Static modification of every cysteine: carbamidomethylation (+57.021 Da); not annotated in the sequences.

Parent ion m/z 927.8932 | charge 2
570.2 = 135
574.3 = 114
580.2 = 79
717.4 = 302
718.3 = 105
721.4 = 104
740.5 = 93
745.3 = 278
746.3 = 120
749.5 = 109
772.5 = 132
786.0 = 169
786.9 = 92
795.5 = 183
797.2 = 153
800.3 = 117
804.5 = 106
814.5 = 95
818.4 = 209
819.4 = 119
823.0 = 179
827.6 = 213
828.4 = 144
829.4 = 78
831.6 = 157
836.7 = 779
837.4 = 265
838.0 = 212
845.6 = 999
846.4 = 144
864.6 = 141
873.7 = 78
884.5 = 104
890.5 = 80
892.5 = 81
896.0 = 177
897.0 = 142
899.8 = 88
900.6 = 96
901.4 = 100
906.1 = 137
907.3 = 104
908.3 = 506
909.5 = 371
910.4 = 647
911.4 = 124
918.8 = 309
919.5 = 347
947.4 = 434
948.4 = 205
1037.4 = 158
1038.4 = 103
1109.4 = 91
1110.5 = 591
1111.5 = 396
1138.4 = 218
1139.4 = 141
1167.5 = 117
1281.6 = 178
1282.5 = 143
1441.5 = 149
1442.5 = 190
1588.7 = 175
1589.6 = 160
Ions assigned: {"574.3": "y_4", "745.3": "y_6", "908.3": "y_7", "1037.4": "y_8", "1138.4": "y_9", "570.2": "b_5", "717.4": "b_6", "818.4": "b_7", "947.4": "b_8", "1110.5": "b_9", "1167.5": "b_10", "1281.6": "b_11", "1441.5": "b_12", "1588.7": "b_13", "845.6": "b_14^2", "890.5": "y_7-18", "800.3": "b_7-18", "918.8": "precursor-18^2", "718.3": "b_6+i", "746.3": "y_6+i", "819.4": "b_7+i", "909.5": "y_7+i", "948.4": "b_8+i", "1038.4": "y_8+i", "1111.5": "b_9+i", "1139.4": "y_9+i", "1282.5": "b_11+i", "1589.6": "b_13+i"}
Best hit: DFAHVFTEYGNCFTF
ID confidence: 99%
Precursor error: -0.0 ppm
Explained intensity: 53%
Cleavages seen: 10 of 14
Precursor neutral mass: 1853.772 Da
Stretches of unproven order: D1-V5

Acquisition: MS/MS on Orbitrap Fusion ETD, fragmentation by CID. Expect fragment mass errors of up to 0.5 m/z. These are synthetic peptides, not a digest.